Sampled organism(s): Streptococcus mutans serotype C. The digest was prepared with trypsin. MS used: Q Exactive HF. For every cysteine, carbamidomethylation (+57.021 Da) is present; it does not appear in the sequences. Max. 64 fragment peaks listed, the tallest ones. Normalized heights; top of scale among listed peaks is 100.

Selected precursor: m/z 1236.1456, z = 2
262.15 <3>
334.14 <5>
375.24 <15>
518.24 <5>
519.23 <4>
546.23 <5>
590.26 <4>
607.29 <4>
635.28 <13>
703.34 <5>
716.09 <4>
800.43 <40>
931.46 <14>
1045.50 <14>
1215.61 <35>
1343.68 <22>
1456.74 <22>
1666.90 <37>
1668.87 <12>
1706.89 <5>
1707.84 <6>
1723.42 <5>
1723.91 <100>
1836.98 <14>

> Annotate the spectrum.
262.15 y2 +SR; 375.24 y3 +L; 800.43 y7; 931.46 y8 +M; 1045.50 y9 +N; 1215.61 y11 +GL; 1343.68 y12 +Q; 1456.74 y13 +L; 1666.90 y15 +PI; 1723.91 y16 +G; 1836.98 y17 +I; 635.28 b6; 1706.89 y16-NH3; 546.23 b5-H2O; 607.29 a6; 334.14 int FDA

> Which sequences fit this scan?
LGMFDAIGPILQGLNMPVNDLSR (confidence 99%)

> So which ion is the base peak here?
Identity of m/z 1723.91: y16 - the last 16 residues (GPILQGLNMPVNDLSR), charge 1+.

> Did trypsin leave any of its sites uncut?
No missed sites.